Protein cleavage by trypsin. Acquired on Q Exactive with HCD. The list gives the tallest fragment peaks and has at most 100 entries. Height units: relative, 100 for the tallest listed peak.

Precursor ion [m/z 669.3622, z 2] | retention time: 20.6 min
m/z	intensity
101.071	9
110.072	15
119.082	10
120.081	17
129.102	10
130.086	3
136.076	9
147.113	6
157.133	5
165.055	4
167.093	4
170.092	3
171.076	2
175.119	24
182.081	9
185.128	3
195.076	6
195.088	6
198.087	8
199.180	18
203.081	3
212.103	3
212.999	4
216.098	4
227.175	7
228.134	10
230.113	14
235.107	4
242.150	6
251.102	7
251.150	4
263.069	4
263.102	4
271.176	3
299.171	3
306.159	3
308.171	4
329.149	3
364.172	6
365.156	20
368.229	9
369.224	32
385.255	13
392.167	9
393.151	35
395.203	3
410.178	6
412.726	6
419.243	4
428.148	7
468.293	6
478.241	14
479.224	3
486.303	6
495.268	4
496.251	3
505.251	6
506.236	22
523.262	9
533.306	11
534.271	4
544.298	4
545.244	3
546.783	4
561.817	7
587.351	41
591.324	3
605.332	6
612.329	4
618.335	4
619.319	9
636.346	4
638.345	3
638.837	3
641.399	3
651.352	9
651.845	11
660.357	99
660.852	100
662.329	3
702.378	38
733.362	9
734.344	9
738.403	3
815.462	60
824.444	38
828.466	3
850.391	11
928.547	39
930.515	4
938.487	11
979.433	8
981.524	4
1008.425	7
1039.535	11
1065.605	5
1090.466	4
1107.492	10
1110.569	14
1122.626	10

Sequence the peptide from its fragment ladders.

The 2+ precursor at m/z 669.3622 corresponds to a neutral mass of 1336.710 Da.

The y-ion series, read from the C-terminus, with a start of 19.018 (water plus a proton):
y1 175.119: +156.101 = R
y3 385.255: +210.136 = a gap consistent with L/I + P
y4 486.303: +101.048 = T
y5 587.351: +101.048 = T
y6 702.378: +115.027 = D
y7 815.462: +113.084 = L/I
y8 928.547: +113.085 = L/I
y9 1065.605: +137.058 = H
y10 1122.626: +57.021 = G
Mass difference, last y ion to MH+: 215.09 = a gap consistent with N + T, or Q + S

The b ladder begins at 1.007 (a proton) and is read from the N-terminus:
b2 216.098: +215.091 = a gap consistent with N + T, or Q + S
b4 410.178: +194.080 = a gap consistent with G + H
b5 523.262: +113.084 = L/I
b6 636.346: +113.084 = L/I

What the steps support is (215.091 Da)GHLLDTT(210.136 Da)R; they leave the rest open. Mass does not tell L from I, so L stands for either.

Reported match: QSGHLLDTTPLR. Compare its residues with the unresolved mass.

QS accounts for the 215.091 gap (calc. 215.091).
PL accounts for the 210.136 gap (calc. 210.137).
Calculated mass 1336.710 Da; observed 1336.710 Da.

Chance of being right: 0.99
Peak annotations: 101.071 a1 | 110.072 immonium H | 167.093 int(GH-CO) | 175.119 y1 | 195.088 int(GH) | 198.087 b2-H2O | 199.180 int(LL-CO) | 216.098 b2 | 227.175 int(LL) | 251.150 int(HL) | 271.176 y2-NH3 | 308.171 int(GHL) | 368.229 y3-NH3 | 385.255 y3 | 392.167 b4-H2O | 393.151 b4-NH3 | 395.203 int(SGHL) | 410.178 b4 | 468.293 y4-H2O | 486.303 y4 | 495.268 a5 | 505.251 b5-H2O | 506.236 b5-NH3 | 523.262 b5 | 533.306 y9²⁺ | 561.817 y10²⁺ | 587.351 y5 | 605.332 y11²⁺ | 618.335 b6-H2O | 619.319 b6-NH3 | 636.346 b6 | 660.357 precursor-H2O²⁺ | 660.852 precursor-NH3²⁺ | 702.378 y6 | 733.362 b7-H2O | 734.344 b7-NH3 | 815.462 y7 | 928.547 y8 | 1065.605 y9 | 1122.626 y10